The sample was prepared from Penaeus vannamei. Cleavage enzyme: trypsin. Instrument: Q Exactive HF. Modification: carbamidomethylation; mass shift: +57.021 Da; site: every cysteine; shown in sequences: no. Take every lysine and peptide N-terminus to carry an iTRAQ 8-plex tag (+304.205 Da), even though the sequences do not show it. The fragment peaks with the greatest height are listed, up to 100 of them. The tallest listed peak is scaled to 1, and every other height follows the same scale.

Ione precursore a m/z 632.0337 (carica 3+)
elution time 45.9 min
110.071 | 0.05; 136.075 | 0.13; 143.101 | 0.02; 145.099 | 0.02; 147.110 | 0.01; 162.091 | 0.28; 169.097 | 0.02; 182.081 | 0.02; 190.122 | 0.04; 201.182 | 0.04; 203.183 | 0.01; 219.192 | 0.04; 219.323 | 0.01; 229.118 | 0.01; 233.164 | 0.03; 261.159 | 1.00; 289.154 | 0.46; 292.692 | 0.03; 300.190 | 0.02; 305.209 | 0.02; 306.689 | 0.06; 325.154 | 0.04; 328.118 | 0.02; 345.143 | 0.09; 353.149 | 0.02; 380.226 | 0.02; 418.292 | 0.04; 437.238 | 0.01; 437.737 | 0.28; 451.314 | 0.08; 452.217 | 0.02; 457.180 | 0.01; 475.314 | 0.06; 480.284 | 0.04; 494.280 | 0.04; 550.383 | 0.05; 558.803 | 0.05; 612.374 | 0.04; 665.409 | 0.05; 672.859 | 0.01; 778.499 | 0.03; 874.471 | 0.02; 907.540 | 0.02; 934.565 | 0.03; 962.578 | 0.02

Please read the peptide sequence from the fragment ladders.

The precursor m/z of 632.0337 at charge 3+ translates to a neutral mass of 1893.079 Da.

Starting from water plus a proton (19.018), the y series reads from the C-terminus:
y1 451.314: +432.296 = K(+304.21)
y2 550.383: +99.069 = V
y3 665.409: +115.026 = D
y4 778.499: +113.090 = L/I
y5 907.540: +129.041 = E
Last y ion to MH+: 986.55 = residues not identified by this step

b series, N-terminal end first, starting from the mass of a proton (1.007):
b1 418.292: +417.285 = L/I with the terminal +304.21
b2 475.314: +57.022 = G
b3 612.374: +137.060 = H
b5 874.471: +262.097 = perhaps D + F, or M + M (order unknown)

From b 874.471, y 907.540 and the neutral mass: 113.08 = L/I

What the steps support is LGH(262.097 Da)LELDVK; they leave the rest open. Each L may be isoleucine.

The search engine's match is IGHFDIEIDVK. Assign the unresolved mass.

The gap of 262.097 is FD, calculated 262.095.
The peptide's calculated mass is 1893.082 Da.

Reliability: very strong
What each peak is:
- 110.07: immonium H
- 305.21: tag ion
- 306.69: b3(2+)
- 380.23: b4(2+)
- 418.29: b1
- 437.74: b5(2+)
- 451.31: y1
- 457.18: internal-GHFD
- 475.31: b2
- 494.28: b6(2+)
- 550.38: y2
- 558.80: b7(2+)
- 612.37: b3
- 665.41: y3
- 672.86: b9(2+)
- 778.50: y4
- 874.47: b5
- 907.54: y5